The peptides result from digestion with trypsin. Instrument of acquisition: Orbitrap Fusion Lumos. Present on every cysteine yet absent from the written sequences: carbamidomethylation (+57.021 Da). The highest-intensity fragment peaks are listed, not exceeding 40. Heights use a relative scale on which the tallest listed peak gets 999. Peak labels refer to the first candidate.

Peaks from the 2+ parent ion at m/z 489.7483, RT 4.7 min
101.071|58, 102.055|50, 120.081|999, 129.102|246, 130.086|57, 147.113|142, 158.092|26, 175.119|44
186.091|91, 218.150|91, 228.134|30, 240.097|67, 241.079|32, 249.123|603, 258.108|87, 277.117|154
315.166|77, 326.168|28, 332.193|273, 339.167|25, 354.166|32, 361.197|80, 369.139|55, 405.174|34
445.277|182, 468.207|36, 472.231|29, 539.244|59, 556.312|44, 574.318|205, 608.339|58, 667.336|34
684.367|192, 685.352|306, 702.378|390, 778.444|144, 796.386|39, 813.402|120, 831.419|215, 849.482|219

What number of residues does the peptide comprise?
8 residues.

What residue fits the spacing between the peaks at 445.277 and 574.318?
The observed gap, 129.041, agrees with the residue mass of glutamate (E), 129.043.

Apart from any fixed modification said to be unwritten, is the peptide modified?
Negative.

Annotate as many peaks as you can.
147.113 is y1, 218.150 is y2, 332.193 is y3, 445.277 is y4, 574.318 is y5, 702.378 is y6, 831.419 is y7, 277.117 is b2, 405.174 is b3, 129.102 is y1-H2O, 130.086 is y1-NH3, 315.166 is y3-NH3, 556.312 is y5-H2O, 684.367 is y6-H2O, 685.352 is y6-NH3, 813.402 is y7-H2O, 249.123 is a2, 228.134 is internal IN, 240.097 is internal EQ-H2O, 258.108 is internal EQ, 101.071 is immonium Q, 102.055 is immonium E, 120.081 is immonium F

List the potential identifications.
FEQEINAK
Confidence: high
Other contenders: n/a

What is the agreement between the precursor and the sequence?
Calculated m/z: 489.7482; error: +0.2 ppm.

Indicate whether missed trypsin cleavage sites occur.
No missed sites.

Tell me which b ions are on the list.
b2 and b3.